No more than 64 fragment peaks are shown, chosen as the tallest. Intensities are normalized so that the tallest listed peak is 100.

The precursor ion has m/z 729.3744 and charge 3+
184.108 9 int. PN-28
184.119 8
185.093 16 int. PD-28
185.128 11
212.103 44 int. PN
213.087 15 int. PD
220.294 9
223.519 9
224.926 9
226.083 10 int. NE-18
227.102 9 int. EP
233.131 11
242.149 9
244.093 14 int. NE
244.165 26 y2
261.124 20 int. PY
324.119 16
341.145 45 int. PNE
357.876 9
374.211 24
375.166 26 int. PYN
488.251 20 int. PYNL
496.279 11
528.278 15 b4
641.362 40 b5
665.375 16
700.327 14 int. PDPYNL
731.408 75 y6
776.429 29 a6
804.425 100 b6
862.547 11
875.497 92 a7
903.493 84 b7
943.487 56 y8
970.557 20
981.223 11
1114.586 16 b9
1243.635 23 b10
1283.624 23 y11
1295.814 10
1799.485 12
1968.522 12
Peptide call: RLEEIYVPNEPDPYNLPK - 90%
Mass error: -1.9 ppm | Bonds covered: 8 of 17 | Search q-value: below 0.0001 | Protein match: UvrABC system protein C (uvrC, Q8KBI0) | Location: 519-536 | Measured neutral mass: 2185.101 Da | Residues the ladder does not order: R1-E4, P8-N9, P11-D12, P13-L16, P17-K18

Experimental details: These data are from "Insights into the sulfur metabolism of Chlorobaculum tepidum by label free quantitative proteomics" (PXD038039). The sample originates from Chlorobaculum tepidum TLS. Sample conditions: material: whole cell lysate; time: 40 hours post incubation. Proteins were cut into peptides with trypsin. Fragmentation was carried out by HCD.